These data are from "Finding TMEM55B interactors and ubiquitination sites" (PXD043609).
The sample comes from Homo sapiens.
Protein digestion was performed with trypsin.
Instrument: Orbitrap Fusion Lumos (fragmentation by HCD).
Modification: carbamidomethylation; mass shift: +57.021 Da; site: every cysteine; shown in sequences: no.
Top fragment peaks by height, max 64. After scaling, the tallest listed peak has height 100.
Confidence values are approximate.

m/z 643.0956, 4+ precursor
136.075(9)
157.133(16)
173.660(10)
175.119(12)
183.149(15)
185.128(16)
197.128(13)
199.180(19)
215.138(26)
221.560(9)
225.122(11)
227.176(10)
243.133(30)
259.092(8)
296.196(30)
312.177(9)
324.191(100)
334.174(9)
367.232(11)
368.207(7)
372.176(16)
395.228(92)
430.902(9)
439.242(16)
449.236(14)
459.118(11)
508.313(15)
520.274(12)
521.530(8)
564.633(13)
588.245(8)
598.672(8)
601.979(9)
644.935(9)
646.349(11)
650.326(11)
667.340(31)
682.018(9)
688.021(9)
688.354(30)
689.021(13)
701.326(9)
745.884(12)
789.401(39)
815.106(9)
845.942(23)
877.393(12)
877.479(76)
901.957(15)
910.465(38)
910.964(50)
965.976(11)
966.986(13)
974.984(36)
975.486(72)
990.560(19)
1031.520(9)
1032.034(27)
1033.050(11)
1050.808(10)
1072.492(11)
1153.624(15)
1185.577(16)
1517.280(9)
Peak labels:
  175.119 y1+
  312.177 y2+
  449.236 y3+
  520.274 y4+
  667.340 y5+
  334.174 y5++
  877.479 y7+
  439.242 y7++
  990.560 y8+
  1153.624 y9+
  430.902 y10+++
  745.884 y12++
  789.401 y13++
  845.942 y14++
  910.465 y15++
  974.984 y16++
  650.326 y16+++
  1031.520 y17++
  688.021 y17+++
  225.122 b2+
  324.191 b3+
  395.228 b4+
  508.313 b5+
  901.957 y15-NH3++
  965.976 y16-H2O++
  197.128 a2+
  296.196 a3+
  367.232 a4+
  157.133 int AL-CO
  185.128 int AL
  199.180 int LL-CO
  215.138 int LE-CO
  227.176 int LL
  243.133 int LE
  259.092 int EE
  372.176 int LEE
  136.075 imm. Y
  910.964 y15++ isotope
  975.486 y16++ isotope
Hits:
  [-17.0265]-QLVALLEELSAEHYLPIFAHHR [0.99]
Explained intensity: 77%
Bonds covered: 18 of 21
From protein: E3 ubiquitin-protein ligase LRSAM1 (LRSAM1, Q6UWE0)